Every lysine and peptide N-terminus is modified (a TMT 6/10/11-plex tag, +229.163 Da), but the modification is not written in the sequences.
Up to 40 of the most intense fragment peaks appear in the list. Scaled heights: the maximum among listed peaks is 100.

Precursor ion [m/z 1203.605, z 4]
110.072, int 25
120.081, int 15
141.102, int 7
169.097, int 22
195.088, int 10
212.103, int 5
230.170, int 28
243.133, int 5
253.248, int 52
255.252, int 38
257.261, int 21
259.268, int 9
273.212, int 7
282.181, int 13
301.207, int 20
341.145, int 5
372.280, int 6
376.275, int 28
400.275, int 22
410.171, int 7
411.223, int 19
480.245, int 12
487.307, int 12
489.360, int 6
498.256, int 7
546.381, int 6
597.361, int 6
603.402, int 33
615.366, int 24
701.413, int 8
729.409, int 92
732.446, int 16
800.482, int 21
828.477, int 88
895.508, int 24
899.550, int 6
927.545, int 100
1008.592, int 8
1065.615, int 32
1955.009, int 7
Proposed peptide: AVSQNVVPALESVFFDLNFTPNEFDSFDEVHGLYEGGIK and a sodium ion in place of a proton (+21.982 Da), position not fixed by the fragments
ID confidence: toss-up
Next best: n/a
Neutral mass: 4810.391 Da
Peak assignments: 927.55: b7; 729.41: b5; 828.48: b6; 603.40: y4; 1065.62: y8; 230.17: intact tag; 376.28: y1; 110.07: immonium H; 615.37: b4; 895.51: y6; 400.28: b2; 169.10: int. PA; 800.48: a6; 301.21: b1; 732.45: y5; 120.08: immonium F; 282.18: int. PAL; 487.31: b3; 195.09: int. HG; 1008.59: y7; 701.41: a5; 141.10: int. PA-CO; 1955.01: b16; 410.17: int. FFD; 273.21: a1; 546.38: y3; 372.28: a2; 899.55: a7; 597.36: b4-H2O; 489.36: y2; 212.10: int. PN; 341.15: int. PNE

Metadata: Sample species: Lathyrus oleraceus subsp. oleraceus. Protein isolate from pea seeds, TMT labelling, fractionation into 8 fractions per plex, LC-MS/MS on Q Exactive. Experimental condition: material: seed protein isolate. Digestion enzyme: trypsin. Measurements were performed with Q Exactive as the instrument.